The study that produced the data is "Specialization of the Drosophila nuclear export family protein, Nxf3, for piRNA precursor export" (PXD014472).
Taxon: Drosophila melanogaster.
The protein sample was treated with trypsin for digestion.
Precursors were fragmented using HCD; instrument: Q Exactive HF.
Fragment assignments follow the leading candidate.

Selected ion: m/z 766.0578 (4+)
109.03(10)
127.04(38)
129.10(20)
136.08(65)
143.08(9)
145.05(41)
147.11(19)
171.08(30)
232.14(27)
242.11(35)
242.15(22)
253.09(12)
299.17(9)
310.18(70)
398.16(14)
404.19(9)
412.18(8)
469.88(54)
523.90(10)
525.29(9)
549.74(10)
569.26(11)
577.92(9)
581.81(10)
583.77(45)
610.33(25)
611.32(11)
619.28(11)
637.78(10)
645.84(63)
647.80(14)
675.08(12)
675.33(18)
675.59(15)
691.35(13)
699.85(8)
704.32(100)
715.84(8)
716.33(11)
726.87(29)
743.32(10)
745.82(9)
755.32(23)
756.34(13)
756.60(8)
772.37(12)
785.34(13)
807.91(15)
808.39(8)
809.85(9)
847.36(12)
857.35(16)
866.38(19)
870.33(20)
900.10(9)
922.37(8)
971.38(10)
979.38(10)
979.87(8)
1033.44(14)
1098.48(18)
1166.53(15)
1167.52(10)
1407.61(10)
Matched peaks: 232.14 y2 +GR, 404.19 y4 +GD, 619.28 y6 +SQ, 847.36 y8 +NN, 1033.44 y9 +W, 743.32 y13(2+), 979.38 y17(2+), 253.09 b2 +DH, 870.33 b10, 398.16 b9-H2O(2+), 136.08 imm. Y
Top hit: DHSTGGGNSGYADNNESNNHWNNSQGDGR
Chance of being right: 90%
Not ruled out: nothing close
Modified residues: none
Calculated monoisotopic mass: 3060.1963 Da
Share of listed intensity explained: 16%
Cleavages seen: 9 of 28
Precursor neutral mass: 3060.202 Da